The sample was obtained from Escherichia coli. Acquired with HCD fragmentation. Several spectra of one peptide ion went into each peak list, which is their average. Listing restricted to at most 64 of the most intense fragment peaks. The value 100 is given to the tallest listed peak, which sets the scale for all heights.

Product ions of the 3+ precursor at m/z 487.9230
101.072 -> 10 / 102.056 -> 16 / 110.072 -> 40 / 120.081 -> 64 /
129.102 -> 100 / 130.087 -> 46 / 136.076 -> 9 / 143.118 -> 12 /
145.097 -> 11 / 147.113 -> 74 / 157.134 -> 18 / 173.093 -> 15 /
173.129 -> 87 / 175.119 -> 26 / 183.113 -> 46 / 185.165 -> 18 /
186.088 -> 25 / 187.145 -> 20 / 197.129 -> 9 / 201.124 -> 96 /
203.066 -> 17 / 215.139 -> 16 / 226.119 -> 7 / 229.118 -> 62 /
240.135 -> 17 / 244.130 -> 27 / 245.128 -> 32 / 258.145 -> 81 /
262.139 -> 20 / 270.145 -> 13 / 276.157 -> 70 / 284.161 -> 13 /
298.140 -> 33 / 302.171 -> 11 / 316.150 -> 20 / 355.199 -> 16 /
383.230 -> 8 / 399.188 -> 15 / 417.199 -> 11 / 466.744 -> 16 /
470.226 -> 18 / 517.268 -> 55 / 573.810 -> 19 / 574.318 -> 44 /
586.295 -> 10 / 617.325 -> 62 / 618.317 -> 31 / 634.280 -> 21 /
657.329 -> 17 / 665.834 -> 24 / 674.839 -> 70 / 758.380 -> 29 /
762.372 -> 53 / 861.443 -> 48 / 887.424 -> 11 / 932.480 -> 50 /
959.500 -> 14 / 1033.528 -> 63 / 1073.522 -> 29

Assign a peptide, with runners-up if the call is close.
IDSLTAVSRQDEK
Confidence in the match: 99%

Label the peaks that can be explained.
* 147.113 = y1
* 276.157 = y2
* 762.372 = y6
* 861.443 = y7
* 932.480 = y8
* 466.744 = y8++
* 1033.528 = y9
* 517.268 = y9++
* 573.810 = y10++
* 617.325 = y11++
* 674.839 = y12++
* 229.118 = b2
* 316.150 = b3
* 129.102 = y1-H2O
* 130.087 = y1-NH3
* 258.145 = y2-H2O
* 657.329 = y5-H2O
* 665.834 = y12-H2O++
* 298.140 = b3-H2O
* 201.124 = a2
* 145.097 = internal-TA-CO
* 173.093 = internal-TA
* 187.145 = internal-LT-CO
* 197.129 = internal-LT-H2O
* 203.066 = internal-DS
* 215.139 = internal-LT
* 284.161 = internal-SLT-H2O
* 302.171 = internal-SLT
* 417.199 = internal-DSLT
* 101.072 = imm Q
* 102.056 = imm E